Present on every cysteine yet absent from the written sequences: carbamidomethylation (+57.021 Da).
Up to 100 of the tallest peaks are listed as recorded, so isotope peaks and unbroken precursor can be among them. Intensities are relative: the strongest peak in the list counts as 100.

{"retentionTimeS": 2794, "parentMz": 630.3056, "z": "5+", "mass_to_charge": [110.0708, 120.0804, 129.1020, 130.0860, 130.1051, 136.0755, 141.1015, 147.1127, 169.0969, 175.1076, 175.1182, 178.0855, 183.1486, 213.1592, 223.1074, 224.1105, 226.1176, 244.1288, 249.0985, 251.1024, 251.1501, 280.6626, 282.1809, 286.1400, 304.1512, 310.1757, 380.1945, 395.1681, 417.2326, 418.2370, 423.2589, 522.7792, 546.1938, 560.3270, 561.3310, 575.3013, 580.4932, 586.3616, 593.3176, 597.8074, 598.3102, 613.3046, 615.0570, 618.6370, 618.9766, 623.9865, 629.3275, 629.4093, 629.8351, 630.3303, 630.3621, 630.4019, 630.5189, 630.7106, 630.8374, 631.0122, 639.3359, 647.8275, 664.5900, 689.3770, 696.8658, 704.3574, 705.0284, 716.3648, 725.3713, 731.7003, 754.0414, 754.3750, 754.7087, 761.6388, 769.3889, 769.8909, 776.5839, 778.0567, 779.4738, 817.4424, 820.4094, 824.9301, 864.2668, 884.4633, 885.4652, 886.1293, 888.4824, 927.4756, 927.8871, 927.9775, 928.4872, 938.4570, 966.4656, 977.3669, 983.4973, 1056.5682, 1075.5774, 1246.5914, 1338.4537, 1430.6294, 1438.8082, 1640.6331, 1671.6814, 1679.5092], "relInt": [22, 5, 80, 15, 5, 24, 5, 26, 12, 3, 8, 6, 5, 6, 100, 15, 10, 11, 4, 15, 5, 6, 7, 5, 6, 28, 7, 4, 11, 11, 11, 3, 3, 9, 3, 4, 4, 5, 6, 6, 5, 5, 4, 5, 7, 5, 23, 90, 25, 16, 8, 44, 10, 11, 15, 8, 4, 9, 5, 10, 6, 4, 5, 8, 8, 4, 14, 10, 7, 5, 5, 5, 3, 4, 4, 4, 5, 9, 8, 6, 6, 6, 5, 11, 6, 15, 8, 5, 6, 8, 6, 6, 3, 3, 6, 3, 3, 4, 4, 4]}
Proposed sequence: SYDKTTQNVKEPGRYTFEDAQEHIYK [fairly confident]
Molecular formula: C139H207N37O47
Monoisotopic mass: 3146.4945 Da
Intensity explained: 38%
Backbone bonds with an ion: 7 of 25
From protein: Regulator of G-protein signaling 7 (RGS7, P49802)
Protein positions: 403-428
Organism: Homo sapiens
Residues whose order the peaks leave open: S1-Y2, D3-V9, K10-E11, P12-E22
Fragment annotation:
110.0708 → H immonium
120.0804 → F immonium
129.1020 → y1-H2O+
130.0860 → y1-NH3+
130.1051 → y1-H2O+ 13C
136.0755 → Y immonium
147.1127 → y1+
223.1074 → a2+
224.1105 → a2+ 13C
251.1024 → b2+
280.6626 → y4++
310.1757 → y2+
380.1945 → internal EHI
395.1681 → internal QEH
423.2589 → y3+
560.3270 → y4+
561.3310 → y4+ 13C
618.6370 → y15+++
618.9766 → y15+++ 13C
647.8275 → b11++
704.3574 → y17+++
966.4656 → y24+++

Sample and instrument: Sample source (organism): Homo sapiens. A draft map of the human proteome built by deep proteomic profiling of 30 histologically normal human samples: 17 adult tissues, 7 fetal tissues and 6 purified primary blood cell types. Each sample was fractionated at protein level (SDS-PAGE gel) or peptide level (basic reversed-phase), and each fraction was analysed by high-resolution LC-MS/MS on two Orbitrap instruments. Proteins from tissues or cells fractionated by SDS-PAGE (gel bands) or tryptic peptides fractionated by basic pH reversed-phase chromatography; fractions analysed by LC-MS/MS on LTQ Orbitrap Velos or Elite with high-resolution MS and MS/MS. Experimental condition: clinical group: histologically normal; time: adult; material: frontal cortex; extract: basic reversed-phase peptide fractionation; method: basic reversed-phase fractionation, LTQ Orbitrap Elite; fraction: 23. Digested with trypsin. Fragmented using HCD.